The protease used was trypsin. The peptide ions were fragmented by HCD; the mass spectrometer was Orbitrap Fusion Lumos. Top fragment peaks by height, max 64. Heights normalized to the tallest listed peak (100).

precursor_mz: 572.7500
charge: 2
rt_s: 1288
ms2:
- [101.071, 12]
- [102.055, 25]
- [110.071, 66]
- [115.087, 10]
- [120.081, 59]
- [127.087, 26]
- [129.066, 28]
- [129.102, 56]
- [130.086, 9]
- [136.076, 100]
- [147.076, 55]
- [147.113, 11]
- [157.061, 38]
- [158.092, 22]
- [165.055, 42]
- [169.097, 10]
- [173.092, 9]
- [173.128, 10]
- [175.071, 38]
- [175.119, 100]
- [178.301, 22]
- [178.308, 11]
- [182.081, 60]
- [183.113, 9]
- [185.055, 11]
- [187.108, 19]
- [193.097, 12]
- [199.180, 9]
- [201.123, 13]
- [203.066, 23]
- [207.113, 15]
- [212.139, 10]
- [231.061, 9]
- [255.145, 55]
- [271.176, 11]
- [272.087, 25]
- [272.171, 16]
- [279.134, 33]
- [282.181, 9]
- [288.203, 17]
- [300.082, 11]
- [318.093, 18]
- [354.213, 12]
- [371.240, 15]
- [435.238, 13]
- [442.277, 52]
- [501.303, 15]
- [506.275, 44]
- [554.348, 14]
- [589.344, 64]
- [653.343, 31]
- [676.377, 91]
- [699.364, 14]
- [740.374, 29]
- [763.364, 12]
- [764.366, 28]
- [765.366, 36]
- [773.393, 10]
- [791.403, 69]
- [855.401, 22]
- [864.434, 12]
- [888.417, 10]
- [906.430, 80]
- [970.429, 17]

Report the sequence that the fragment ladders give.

The precursor's neutral mass is 1143.485 Da, given m/z 572.7500 and charge 2+.

y ladder as read from the C-terminus, with water plus a proton (19.018) as the base:
y1 175.119: +156.101 = R
y2 288.203: +113.084 = L/I
y3 435.238: +147.035 = M(+15.99)
y4 506.275: +71.037 = A
y5 653.343: +147.068 = F
y6 740.374: +87.031 = S
y7 855.401: +115.027 = D
y8 970.429: +115.028 = D
Interval from the last y ion to the full peptide (MH+): 174.06 = a gap (could be A + C, or S + S, in either order)

Together the steps give <gap 174.06>DDSFAM[Oxidation]LR, with each open stretch written as its mass. L stands for leucine or isoleucine, which have the same mass.

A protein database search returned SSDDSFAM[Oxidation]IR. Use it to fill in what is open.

174.06 Da is SS, whose residues add up to 174.064.
The peptide's calculated mass is 1143.487 Da.

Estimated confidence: 0.99
Identified fragments:
mz,ion
175.12,y1
676.38,y6-CH4SO
906.43,y8-CH4SO
791.40,y7-CH4SO
589.34,y5-CH4SO
120.08,immonium F
147.08,a2
442.28,y4-CH4SO
506.28,y4
175.07,b2
157.06,b2-H2O
653.34,y5
740.37,y6
272.09,b3-H2O
855.40,y7
158.09,y1-NH3
318.09,int. SDD
970.43,y8
288.20,y2
371.24,y3-CH4SO
435.24,y3
271.18,y2-NH3
300.08,int. SDD-H2O